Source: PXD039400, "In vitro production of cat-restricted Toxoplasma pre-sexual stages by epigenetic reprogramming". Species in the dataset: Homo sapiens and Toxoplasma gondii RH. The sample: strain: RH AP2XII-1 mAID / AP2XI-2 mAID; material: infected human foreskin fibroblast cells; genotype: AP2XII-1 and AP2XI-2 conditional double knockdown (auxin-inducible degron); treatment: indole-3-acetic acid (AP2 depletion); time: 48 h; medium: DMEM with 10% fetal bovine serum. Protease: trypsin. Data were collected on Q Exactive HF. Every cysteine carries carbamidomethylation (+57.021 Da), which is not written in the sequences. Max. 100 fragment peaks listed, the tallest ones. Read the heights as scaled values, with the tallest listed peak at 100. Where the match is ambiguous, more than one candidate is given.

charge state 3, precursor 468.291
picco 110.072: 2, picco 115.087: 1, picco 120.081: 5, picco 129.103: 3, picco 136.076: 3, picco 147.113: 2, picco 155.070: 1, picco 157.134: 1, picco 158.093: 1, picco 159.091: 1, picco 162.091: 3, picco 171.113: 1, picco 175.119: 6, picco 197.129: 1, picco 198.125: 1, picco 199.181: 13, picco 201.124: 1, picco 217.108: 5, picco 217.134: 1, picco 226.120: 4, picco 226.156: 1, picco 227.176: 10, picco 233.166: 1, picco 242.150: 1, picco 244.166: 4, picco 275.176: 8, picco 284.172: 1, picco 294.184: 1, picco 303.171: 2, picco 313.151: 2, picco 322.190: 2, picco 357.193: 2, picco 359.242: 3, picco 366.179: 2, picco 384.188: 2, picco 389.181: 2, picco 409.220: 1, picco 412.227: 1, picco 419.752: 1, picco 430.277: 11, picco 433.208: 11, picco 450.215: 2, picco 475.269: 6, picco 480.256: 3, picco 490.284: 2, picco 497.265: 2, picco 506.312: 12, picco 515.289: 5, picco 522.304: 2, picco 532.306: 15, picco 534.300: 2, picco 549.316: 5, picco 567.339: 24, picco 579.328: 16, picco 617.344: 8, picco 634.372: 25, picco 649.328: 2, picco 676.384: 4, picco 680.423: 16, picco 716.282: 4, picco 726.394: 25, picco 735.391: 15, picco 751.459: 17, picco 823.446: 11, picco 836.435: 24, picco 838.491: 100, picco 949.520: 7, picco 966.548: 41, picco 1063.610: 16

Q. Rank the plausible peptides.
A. ILLPQSALHALAR [0.99]

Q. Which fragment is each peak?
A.
mz,ion
110.072,imm(H)
158.093,y1-NH3
175.119,y1
198.125,internal PQ-CO
199.181,a2
226.120,internal PQ
227.176,b2
284.172,y5(2+)
313.151,internal PQS
322.190,internal ALH
359.242,y3
384.188,internal PQSA
409.220,internal SALH
419.752,y8(2+)
430.277,y4
475.269,y9-NH3(2+)
532.306,y10(2+)
567.339,y5
680.423,y6
751.459,y7
838.491,y8
949.520,y9-NH3
966.548,y9
1063.610,y10

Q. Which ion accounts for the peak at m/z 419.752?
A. That peak, m/z 419.752, is y8(2+): the last 8 residues (SALHALAR), charge 2+.